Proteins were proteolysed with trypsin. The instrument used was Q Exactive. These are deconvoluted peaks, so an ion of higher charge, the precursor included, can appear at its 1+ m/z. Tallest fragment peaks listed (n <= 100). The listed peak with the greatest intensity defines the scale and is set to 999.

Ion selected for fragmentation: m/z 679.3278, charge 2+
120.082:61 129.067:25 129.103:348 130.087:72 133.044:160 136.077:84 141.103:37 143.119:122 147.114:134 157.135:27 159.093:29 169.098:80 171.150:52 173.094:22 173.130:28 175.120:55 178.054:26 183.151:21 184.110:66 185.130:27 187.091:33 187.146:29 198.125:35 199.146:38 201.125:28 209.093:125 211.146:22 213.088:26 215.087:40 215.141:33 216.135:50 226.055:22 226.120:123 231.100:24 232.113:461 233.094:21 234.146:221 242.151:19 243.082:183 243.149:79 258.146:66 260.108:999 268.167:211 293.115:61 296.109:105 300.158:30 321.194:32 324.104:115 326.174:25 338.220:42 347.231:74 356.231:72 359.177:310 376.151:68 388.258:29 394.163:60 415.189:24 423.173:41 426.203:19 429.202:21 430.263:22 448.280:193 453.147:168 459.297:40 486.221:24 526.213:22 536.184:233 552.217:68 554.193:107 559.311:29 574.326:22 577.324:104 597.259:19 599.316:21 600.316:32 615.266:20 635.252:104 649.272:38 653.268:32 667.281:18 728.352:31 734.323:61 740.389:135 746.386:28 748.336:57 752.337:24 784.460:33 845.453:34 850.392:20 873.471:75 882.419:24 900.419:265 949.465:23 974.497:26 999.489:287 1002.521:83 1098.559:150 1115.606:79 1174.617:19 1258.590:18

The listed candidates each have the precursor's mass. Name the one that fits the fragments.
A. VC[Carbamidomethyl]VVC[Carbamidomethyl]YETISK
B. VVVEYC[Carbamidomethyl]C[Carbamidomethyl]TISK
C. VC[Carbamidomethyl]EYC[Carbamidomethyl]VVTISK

It's A: VC[Carbamidomethyl]VVC[Carbamidomethyl]YETISK.

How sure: 99%
Fragment assignments: 129.103 -> y1-H2O+, 130.087 -> y1-NH3+, 133.044 -> immonium C(cam), 136.077 -> immonium Y, 147.114 -> y1+, 171.150 -> int VV-CO, 173.130 -> int IS-CO, 187.146 -> int TI-CO, 199.146 -> int VV, 201.125 -> int IS, 213.088 -> int ET-H2O, 215.141 -> int TI, 216.135 -> y2-H2O+, 231.100 -> int ET, 232.113 -> a2+, 234.146 -> y2+, 260.108 -> b2+, 293.115 -> int YE, 296.109 -> int C[Carbamidomethyl]Y-CO, 324.104 -> int C[Carbamidomethyl]Y, 347.231 -> y3+, 359.177 -> b3+, 376.151 -> int YET-H2O, 394.163 -> int YET, 423.173 -> int VC[Carbamidomethyl]Y, 448.280 -> y4+, 453.147 -> int C[Carbamidomethyl]YE, 552.217 -> int VC[Carbamidomethyl]YE, 554.193 -> int C[Carbamidomethyl]YET, 559.311 -> y5-H2O+, 577.324 -> y5+, 740.389 -> y6+, 900.419 -> y7+, 999.489 -> y8+, 1098.559 -> y9+, 1258.590 -> y10+